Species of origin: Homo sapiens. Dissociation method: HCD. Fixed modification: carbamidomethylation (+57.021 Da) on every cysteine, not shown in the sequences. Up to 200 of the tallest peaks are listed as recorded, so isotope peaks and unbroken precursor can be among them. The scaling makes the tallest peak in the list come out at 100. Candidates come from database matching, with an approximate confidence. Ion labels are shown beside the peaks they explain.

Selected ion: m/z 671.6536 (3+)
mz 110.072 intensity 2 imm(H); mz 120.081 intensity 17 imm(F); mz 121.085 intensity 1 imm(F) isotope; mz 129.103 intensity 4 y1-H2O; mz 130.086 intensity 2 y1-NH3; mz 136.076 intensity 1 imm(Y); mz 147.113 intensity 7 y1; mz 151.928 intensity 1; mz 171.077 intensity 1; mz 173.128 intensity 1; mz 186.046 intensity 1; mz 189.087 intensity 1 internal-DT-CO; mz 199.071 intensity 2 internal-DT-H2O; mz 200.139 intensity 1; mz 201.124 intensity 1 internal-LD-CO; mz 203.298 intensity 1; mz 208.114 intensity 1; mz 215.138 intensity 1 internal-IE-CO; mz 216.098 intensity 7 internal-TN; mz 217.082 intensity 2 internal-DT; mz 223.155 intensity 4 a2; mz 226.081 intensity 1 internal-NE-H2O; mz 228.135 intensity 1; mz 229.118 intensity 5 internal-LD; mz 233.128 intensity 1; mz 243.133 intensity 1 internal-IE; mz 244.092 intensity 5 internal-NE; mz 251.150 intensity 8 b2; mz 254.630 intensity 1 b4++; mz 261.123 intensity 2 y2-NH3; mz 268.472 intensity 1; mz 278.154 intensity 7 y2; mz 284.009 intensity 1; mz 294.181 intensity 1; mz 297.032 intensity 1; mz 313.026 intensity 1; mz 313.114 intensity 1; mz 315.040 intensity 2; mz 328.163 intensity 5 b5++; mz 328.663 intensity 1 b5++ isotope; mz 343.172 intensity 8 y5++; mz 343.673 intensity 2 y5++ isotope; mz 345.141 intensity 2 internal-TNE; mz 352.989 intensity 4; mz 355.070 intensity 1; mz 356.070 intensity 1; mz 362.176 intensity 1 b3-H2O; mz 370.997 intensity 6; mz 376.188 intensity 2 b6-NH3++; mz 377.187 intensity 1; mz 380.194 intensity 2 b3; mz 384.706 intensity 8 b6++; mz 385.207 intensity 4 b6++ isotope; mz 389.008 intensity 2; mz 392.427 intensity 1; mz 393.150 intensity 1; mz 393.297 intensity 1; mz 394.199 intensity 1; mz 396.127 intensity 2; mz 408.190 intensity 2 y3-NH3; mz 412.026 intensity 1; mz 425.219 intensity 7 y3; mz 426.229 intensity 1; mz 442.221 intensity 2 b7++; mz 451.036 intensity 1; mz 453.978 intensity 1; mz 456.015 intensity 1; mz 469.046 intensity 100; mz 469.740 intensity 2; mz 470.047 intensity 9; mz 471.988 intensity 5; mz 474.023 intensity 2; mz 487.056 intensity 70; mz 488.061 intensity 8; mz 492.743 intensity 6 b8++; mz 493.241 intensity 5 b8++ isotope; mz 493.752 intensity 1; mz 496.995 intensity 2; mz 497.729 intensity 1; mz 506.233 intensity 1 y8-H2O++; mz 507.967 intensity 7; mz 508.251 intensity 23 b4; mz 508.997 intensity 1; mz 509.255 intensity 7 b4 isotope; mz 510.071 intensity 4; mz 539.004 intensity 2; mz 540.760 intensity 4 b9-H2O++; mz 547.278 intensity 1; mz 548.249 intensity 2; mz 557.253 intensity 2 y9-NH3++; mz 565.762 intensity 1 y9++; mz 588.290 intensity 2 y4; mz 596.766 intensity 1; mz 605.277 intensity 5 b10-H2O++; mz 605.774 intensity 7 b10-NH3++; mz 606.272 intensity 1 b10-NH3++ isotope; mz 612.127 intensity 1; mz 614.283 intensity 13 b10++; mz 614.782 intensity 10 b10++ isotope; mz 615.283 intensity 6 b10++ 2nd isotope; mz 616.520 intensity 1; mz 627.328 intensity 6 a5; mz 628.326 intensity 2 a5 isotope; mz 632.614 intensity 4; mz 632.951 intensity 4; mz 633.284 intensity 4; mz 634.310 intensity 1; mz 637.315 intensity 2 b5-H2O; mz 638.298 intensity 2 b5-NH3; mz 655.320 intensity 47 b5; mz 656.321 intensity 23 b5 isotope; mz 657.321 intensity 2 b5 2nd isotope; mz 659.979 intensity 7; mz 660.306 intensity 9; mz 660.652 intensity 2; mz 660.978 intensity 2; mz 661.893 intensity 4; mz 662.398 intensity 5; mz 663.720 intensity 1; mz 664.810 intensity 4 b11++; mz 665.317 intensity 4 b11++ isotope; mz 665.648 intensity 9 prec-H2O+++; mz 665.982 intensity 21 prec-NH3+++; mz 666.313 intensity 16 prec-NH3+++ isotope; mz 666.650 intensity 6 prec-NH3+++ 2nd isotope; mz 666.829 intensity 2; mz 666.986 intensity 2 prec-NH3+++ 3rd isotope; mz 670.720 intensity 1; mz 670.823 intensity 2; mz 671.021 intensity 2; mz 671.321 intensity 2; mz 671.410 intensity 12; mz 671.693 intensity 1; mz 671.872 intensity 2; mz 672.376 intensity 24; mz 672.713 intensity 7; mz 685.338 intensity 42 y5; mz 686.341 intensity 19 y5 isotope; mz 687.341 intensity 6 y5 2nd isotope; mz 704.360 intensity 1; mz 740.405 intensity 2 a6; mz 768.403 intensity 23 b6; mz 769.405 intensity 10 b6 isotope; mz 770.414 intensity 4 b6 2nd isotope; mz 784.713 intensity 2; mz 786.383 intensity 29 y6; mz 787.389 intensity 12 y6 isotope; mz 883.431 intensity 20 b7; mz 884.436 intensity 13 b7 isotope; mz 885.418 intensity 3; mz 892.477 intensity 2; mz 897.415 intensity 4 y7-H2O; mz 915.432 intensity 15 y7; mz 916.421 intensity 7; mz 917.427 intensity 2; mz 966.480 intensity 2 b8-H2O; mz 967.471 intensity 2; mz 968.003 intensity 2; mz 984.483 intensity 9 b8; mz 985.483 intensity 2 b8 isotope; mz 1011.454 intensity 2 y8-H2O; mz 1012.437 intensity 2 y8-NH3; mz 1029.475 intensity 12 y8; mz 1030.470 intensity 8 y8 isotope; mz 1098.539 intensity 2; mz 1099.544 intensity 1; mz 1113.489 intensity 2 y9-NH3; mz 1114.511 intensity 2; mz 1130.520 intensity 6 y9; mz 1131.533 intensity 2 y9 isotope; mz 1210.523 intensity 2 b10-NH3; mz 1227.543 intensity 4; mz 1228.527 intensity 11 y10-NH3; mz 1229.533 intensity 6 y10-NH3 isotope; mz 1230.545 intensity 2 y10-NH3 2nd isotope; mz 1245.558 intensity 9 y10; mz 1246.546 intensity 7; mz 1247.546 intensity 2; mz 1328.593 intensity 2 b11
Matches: {"HIEQFLDTNETPYFMK": 0.99}
Mods: none
Molecular formula: C92H133N21O28S
Calculated mass: 2011.9350 Da
Organism: Homo sapiens
Precursor neutral mass: 2011.939 Da
Residues the ladder does not order: H1-I2